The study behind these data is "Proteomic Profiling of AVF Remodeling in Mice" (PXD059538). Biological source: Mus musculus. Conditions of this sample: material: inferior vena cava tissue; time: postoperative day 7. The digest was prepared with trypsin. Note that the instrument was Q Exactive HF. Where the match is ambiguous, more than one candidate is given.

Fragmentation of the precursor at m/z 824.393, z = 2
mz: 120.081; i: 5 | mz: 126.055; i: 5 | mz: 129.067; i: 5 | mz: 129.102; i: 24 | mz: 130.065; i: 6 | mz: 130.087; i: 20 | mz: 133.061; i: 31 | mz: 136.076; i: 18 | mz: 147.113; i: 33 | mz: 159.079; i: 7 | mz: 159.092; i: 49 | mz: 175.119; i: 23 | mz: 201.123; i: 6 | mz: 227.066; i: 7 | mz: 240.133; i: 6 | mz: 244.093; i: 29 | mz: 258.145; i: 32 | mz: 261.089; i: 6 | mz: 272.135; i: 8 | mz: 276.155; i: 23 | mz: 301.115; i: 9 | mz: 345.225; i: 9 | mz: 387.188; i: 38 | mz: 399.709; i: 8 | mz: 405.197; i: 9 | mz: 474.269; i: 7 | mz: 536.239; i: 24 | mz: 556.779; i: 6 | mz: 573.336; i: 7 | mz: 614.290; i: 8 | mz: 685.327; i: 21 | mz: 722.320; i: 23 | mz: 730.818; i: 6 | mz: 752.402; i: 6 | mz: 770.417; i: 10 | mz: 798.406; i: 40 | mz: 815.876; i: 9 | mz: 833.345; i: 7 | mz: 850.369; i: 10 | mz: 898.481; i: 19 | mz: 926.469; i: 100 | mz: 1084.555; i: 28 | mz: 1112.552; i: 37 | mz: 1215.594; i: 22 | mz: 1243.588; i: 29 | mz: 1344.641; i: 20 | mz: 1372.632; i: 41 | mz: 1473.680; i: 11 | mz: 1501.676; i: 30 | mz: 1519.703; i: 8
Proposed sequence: RDVNEAIQWMEEK, 99%
Calculated monoisotopic mass: 1646.7723 Da
Share of listed intensity explained: 82%
Cleavages seen: 9 of 12
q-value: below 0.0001
Organism: Mus musculus
Precursor neutral mass: 1646.771 Da
Peak assignments:
y(1): 147.11
y(2): 276.16
y(3): 405.20
y(4): 536.24
y(5): 722.32
y(6): 850.37
b(2): 272.14
b(5): 614.29
b(6): 685.33
b(7): 798.41
b(7)^2+: 399.71
b(8): 926.47
b(9): 1112.55
b(9)^2+: 556.78
b(10): 1243.59
b(11): 1372.63
b(12): 1501.68
y(1)-H2O: 129.10
y(1)-NH3: 130.09
y(2)-H2O: 258.15
y(3)-H2O: 387.19
y(6)-NH3: 833.35
y(12)-H2O: 1473.68
a(7): 770.42
a(8): 898.48
a(9): 1084.56
a(10): 1215.59
a(11): 1344.64
precursor-NH3^2+: 815.88
int. NE: 244.09
int. ME: 261.09
immonium W: 159.09